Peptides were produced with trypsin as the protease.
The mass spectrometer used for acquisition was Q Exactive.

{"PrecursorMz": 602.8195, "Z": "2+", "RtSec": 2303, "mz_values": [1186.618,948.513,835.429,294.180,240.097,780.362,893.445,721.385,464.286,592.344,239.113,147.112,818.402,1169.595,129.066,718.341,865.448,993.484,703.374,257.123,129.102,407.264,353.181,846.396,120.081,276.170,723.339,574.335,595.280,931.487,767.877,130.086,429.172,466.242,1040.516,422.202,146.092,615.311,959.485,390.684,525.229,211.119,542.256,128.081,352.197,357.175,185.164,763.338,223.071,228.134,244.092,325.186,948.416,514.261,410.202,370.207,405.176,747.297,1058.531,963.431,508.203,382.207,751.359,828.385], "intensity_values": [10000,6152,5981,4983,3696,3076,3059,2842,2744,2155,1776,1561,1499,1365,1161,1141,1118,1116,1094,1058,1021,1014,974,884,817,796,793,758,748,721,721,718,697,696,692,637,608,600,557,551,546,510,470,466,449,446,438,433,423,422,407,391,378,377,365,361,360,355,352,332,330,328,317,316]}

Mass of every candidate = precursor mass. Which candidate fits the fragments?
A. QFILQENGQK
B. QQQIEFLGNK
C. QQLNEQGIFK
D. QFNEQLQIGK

C; QQLNEQGIFK. Matched b and y fragment ions: 2 for A, 4 for B, 11 for C and 2 for D.

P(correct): 99%
Fragment assignments:
imm. F: 120.081
y1-H2O: 129.102
y1-NH3: 130.086
y1: 147.112
int(LN): 228.134
b2-H2O: 239.113
b2-NH3: 240.097
int(NE): 244.092
b2: 257.123
y2-H2O: 276.170
y2: 294.180
b3-H2O: 352.197
b3-NH3: 353.181
int(LNE): 357.175
b3: 370.207
y3: 407.264
int(NEQG): 429.172
y4: 464.286
b4-H2O: 466.242
y5: 592.344
b5-H2O: 595.280
y6-H2O: 703.374
y6: 721.385
b6-H2O: 723.339
b7-H2O: 780.362
y7-NH3: 818.402
y7: 835.429
b8-H2O: 893.445
y8-NH3: 931.487
y8: 948.513
b9-H2O: 1040.516
b9: 1058.531